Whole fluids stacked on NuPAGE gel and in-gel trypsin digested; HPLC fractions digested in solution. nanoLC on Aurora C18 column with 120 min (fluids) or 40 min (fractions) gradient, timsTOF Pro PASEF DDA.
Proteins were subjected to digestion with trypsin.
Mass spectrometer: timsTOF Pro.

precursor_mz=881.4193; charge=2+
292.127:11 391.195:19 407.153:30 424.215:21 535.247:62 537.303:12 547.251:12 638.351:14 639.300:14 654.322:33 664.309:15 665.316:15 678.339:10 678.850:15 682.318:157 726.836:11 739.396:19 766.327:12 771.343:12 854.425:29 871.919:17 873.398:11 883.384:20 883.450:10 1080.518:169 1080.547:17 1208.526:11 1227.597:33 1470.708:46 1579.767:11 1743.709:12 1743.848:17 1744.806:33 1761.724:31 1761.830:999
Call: YQDKFPEDTTINYK, 99%
Mods: none | Formula: C80H116N18O27 | Explained intensity: 87% | Protein: Complement factor H-like (LOC115170075, A0A674CVR4) | Neutral mass: 1760.824 Da
Identified fragments:
  292.127 b2
  391.195 internal DKF
  407.153 b3
  424.215 y3
  535.247 b4
  537.303 y4
  638.351 y5
  654.322 a5
  664.309 b5-H2O
  678.339 y11 2+
  682.318 b5
  726.836 b12 2+
  739.396 y6
  854.425 y7
  1080.518 y9
  1208.526 b10-NH3
  1227.597 y10
  1470.708 y12
  1761.830 prec